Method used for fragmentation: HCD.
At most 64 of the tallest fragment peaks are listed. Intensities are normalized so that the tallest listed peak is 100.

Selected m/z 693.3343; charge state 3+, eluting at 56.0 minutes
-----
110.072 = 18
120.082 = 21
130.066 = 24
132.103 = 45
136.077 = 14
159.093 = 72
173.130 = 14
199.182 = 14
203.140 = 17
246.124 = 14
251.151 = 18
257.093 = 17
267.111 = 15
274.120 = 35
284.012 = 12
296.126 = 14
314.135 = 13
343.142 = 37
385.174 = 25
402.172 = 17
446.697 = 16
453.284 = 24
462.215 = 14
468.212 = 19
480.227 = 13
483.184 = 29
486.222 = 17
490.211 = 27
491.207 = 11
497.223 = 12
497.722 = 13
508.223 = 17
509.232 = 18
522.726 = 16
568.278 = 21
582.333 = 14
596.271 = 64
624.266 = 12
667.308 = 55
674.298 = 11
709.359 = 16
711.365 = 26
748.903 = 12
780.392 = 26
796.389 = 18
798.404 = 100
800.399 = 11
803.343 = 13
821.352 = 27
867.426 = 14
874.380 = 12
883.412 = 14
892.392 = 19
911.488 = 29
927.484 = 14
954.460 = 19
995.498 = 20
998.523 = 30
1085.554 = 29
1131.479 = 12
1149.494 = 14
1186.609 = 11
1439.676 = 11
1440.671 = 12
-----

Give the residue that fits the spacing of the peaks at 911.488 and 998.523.
The gap equals 87.035 and corresponds to serine (S), which has a residue mass of 87.032.

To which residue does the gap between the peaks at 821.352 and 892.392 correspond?
The gap amounts to 71.040; the matching residue is alanine (A) at residue mass 71.037.

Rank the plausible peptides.
WSSFPSEATSSLSEEHLAL, probability 0.98

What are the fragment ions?
  110.072 immonium H
  120.082 immonium F
  132.103 y1
  159.093 immonium W
  203.140 y2
  246.124 a2
  251.151 internal-HL
  267.111 internal-EH
  274.120 b2
  296.126 internal-PSE-H2O
  314.135 internal-PSE
  343.142 b3-H2O
  385.174 internal-PSEA
  453.284 y4
  480.227 a4
  483.184 internal-SEEH
  486.222 internal-PSEAT
  490.211 b4-H2O
  508.223 b4
  582.333 y5
  674.298 b6-H2O
  711.365 y6
  780.392 y7-H2O
  798.404 y7
  803.343 b7-H2O
  821.352 b7
  874.380 b8-H2O
  892.392 b8
  911.488 y8
  998.523 y9
  1085.554 y10
  1149.494 b11-H2O
  1186.609 y11

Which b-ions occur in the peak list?
b2, b4, b7 and b8.

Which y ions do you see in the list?
y1, y2, y4, y5, y6, y7, y8, y9, y10 and y11.

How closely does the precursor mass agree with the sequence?
Since the calculated m/z is 693.3286, the error works out to +8.2 ppm.